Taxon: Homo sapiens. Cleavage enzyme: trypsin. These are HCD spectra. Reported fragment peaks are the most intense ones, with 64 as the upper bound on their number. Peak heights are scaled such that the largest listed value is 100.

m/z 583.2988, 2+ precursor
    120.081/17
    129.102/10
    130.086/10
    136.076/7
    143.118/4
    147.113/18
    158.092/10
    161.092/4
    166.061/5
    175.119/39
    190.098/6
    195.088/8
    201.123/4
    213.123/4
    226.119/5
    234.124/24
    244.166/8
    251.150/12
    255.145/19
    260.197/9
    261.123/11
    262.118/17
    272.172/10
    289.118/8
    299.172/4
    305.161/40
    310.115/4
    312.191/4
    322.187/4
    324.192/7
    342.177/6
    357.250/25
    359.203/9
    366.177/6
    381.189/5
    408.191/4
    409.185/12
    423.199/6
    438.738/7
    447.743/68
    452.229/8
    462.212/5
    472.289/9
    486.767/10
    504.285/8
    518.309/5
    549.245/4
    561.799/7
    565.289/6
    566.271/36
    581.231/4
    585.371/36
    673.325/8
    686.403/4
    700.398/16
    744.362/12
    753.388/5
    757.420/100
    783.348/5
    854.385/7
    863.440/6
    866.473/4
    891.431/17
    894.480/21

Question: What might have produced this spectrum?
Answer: [Carbamyl]-DLHGDLLSPR (confidence 90%)

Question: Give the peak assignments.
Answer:
m/z 158.092: y(1)-NH3
m/z 175.119: y(1)
m/z 195.088: int. HG
m/z 201.123: int. LS
m/z 251.150: int. LH
m/z 255.145: y(2)-NH3
m/z 272.172: y(2)
m/z 310.115: int. HGD
m/z 342.177: y(3)-NH3
m/z 359.203: y(3)
m/z 381.189: a(3)
m/z 409.185: b(3)
m/z 423.199: int. LHGD
m/z 438.738: y(8)-H2O++
m/z 447.743: y(8)++
m/z 472.289: y(4)
m/z 504.285: y(9)++
m/z 581.231: b(5)
m/z 585.371: y(5)
m/z 700.398: y(6)
m/z 757.420: y(7)
m/z 894.480: y(8)

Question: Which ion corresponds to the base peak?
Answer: Identity of m/z 757.420: y(7) - the last 7 residues (GDLLSPR), charge 1+.

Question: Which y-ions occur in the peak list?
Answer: y1, y2, y3, y4, y5, y6, y7, y8 and y9.